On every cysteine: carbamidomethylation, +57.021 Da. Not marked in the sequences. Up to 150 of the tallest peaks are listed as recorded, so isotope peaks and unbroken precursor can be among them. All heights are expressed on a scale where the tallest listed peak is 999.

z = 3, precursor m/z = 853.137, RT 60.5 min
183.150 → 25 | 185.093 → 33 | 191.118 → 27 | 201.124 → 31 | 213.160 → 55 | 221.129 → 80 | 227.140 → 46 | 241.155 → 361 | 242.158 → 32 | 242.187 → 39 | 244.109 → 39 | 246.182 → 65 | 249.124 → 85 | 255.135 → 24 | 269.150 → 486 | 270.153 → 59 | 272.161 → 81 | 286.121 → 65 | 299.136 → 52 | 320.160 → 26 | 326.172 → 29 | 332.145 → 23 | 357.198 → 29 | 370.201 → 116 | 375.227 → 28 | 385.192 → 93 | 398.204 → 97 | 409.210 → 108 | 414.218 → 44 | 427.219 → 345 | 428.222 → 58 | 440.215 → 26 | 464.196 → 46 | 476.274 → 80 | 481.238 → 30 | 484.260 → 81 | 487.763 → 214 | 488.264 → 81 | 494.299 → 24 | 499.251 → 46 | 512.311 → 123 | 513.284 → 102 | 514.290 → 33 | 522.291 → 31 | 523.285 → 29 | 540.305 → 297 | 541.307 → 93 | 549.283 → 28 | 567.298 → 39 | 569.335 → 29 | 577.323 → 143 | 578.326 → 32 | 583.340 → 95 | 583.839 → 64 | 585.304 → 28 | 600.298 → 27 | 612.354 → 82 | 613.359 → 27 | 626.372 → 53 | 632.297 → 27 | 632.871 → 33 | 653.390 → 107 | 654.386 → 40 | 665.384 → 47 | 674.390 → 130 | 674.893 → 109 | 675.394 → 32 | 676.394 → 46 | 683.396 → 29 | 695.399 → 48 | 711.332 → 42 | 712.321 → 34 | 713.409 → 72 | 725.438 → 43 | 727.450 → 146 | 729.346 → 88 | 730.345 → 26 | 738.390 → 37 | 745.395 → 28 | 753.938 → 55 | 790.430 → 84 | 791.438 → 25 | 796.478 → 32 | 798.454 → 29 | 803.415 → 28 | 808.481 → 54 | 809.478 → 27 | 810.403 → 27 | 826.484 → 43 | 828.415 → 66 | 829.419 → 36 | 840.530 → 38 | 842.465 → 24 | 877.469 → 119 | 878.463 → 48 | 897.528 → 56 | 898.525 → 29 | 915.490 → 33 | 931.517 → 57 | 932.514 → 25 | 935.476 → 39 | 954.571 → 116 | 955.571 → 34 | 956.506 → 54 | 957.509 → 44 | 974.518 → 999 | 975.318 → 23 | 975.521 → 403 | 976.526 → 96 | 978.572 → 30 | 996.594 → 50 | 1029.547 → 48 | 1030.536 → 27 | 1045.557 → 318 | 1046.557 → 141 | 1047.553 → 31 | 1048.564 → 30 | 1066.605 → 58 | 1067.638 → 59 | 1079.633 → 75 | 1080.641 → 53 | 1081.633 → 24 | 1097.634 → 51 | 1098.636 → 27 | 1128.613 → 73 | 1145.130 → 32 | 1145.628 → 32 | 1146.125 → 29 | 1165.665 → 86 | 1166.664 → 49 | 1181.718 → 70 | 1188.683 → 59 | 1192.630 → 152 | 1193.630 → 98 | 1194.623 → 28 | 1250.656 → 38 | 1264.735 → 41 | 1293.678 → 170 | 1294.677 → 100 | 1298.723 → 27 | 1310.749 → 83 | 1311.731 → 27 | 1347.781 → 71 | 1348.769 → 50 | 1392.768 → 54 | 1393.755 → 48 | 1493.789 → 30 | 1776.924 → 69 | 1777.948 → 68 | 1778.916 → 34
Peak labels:
y2 +VK 246.18
y3 +E 375.23
y4 +T 476.27
y5 +T 577.32
y6 +V 676.39
y7 +N 790.43
y8 +S 877.47
y9 +P 974.52
y9++ 487.76
y10 +A 1045.56
y10++ 523.29
y11 +F 1192.63
y12 +T 1293.68
y17 1776.92
y22++ 1145.13
b2 +(+26.02)-IE 269.15
b3 +T 370.20
b4 +G 427.22
b5 +I 540.31
b6 +I 653.39
b10 1066.61
b11 +V 1165.67
b11++ 583.34
b12 +V 1264.74
b12++ 632.87
b13++ +T 683.40
y9-H2O 956.51
y15-NH3++ 803.42
b4-H2O 409.21
b5-H2O 522.29
b13-H2O 1347.78
b13-H2O++ 674.39
a2 241.16
a5 512.31
internal PS 185.09
internal VT 201.12
internal TF-CO 221.13
internal IK 242.19
internal TF 249.12
internal TGI 272.16
internal PGM 286.12
internal PSN 299.14
internal TFA 320.16
internal TTE 332.15
internal PGMV 385.19
internal PSNV 398.20
internal KPGM 414.22
internal PGMVV 484.26
internal PSNVT 499.25
internal PSNVTT 600.30
a2 iso1 242.16
b2 iso1 270.15
b4 iso1 428.22
y9++ iso1 488.26
b5 iso1 541.31
y5 iso1 578.33
b11++ iso1 583.84
b13-H2O++ iso1 674.89
b13-H2O++ iso2 675.39
y7 iso1 791.44
y9-H2O iso1 957.51
y9 iso1 975.52
y9 iso2 976.53
y10 iso1 1046.56
y10 iso2 1047.55
y10 iso3 1048.56
y22++ iso1 1145.63
y22++ iso2 1146.13
b11 iso1 1166.66
y11 iso1 1193.63
y11 iso2 1194.62
y12 iso1 1294.68
Candidate: (+26.02)-IETGIIKPGMVVTFAPSNVTTEVK (probable, 85%)
Modified residues: an acetaldehyde adduct on the N-terminus
Calculated monoisotopic mass: 2556.3873 Da
Explained intensity: 69%
Cleavages seen: 19 of 23
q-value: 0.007

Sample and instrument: Source organism: Fusarium graminearum. Sample conditions: extract: stress granule-enriched fraction. The peptides come from proteins digested with trypsin. What were the spectra measured on? Q Exactive.